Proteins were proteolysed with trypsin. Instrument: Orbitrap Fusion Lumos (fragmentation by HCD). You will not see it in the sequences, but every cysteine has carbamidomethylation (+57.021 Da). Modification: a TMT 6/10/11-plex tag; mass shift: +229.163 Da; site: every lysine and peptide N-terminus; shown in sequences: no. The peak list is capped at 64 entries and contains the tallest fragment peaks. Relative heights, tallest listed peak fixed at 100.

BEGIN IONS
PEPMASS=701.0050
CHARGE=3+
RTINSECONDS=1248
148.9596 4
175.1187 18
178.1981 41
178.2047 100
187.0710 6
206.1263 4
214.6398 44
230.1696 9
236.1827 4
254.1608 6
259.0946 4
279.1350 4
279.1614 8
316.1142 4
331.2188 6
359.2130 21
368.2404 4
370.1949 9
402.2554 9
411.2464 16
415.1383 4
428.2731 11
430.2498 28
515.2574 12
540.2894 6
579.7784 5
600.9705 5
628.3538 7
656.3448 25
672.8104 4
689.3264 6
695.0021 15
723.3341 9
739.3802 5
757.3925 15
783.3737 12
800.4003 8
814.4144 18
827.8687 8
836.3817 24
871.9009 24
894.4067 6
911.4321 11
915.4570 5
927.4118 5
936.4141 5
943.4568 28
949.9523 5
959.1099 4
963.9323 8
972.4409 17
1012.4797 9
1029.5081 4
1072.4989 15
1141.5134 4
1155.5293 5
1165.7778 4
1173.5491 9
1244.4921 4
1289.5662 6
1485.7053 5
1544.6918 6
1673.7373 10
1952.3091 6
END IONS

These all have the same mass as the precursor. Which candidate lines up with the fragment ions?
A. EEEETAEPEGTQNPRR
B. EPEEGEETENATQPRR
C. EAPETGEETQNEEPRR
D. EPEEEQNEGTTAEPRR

C fits best.

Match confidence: confident, 99%
Peak identities:
175.1187 → y(1)
331.2188 → y(2)
428.2731 → y(3)
214.6398 → y(3)++
279.1614 → y(4)++
800.4003 → y(6)
1029.5081 → y(8)
515.2574 → y(8)++
579.7784 → y(9)++
672.8104 → y(11)++
723.3341 → y(12)++
836.3817 → y(14)++
871.9009 → y(15)++
359.2130 → b(1)
430.2498 → b(2)
656.3448 → b(4)
757.3925 → b(5)
814.4144 → b(6)
943.4568 → b(7)
1072.4989 → b(8)
1173.5491 → b(9)
1544.6918 → b(12)
1673.7373 → b(13)
411.2464 → y(3)-NH3
206.1263 → y(3)-NH3++
540.2894 → y(4)-NH3
783.3737 → y(6)-NH3
911.4321 → y(7)-NH3
1012.4797 → y(8)-NH3
1141.5134 → y(9)-NH3
827.8687 → y(14)-NH3++
739.3802 → b(5)-H2O
1155.5293 → b(9)-H2O
402.2554 → a(2)
628.3538 → a(4)
915.4570 → a(7)
695.0021 → prec-H2O+++
187.0710 → GE internal
254.1608 → PR internal
259.0946 → EE internal
316.1142 → GEE internal
230.1696 → intact tag